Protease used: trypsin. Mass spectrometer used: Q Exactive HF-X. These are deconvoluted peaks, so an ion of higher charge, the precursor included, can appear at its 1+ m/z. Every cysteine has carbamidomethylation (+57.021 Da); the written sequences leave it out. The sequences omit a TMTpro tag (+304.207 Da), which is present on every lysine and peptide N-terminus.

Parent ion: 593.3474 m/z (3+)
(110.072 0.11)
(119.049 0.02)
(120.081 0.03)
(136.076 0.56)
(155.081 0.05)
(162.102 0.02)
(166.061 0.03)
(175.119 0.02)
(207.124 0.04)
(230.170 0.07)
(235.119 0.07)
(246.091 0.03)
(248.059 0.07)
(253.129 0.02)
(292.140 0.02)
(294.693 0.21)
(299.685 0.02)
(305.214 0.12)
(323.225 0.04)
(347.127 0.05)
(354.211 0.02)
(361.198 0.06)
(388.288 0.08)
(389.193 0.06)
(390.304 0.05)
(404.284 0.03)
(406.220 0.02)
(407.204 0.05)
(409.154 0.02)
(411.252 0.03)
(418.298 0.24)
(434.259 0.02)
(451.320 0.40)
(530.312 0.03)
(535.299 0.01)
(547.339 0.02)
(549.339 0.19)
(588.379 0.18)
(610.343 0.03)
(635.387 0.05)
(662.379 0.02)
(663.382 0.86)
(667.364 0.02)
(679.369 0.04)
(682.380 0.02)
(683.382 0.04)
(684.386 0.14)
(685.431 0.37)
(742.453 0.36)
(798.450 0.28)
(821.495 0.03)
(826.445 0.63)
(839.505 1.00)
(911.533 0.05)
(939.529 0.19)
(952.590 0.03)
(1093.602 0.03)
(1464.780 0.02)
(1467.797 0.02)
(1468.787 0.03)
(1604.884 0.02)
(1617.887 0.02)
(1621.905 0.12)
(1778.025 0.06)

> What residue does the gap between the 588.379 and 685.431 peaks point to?
That is a gap of 97.052, so it matches proline (P) (residue mass 97.053).

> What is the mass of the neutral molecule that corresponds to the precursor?
From (m/z − 1.00728) × 3 we get 1777.020 Da.

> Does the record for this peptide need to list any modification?
No, none.

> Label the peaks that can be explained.
110.072 imm. H, 136.076 imm. Y, 155.081 PG internal, 207.124 PH-CO internal, 235.119 PH internal, 246.091 MN internal, 292.140 GPH internal, 294.693 y2++, 305.214 cleaved tag, 389.193 PGPH internal, 390.304 a1, 409.154 MNY internal, 418.298 b1, 451.320 y1, 549.339 b2, 588.379 y2, 635.387 a3, 663.382 b3, 685.431 y3, 742.453 y4, 798.450 a4, 826.445 b4, 839.505 y5, 911.533 a5, 939.529 b5, 952.590 y6, 1093.602 b7, 1778.025 prec

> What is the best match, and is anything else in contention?
LMNYLPGPHK
Assignment confidence: firm

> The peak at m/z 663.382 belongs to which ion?
It is b3 at m/z 663.382: the first 3 residues (LMN), charge 1+.

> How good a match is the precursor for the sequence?
The theoretical m/z is 593.3475, which gives an error of -0.1 ppm.

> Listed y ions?
y1, y2, y3, y4, y5 and y6.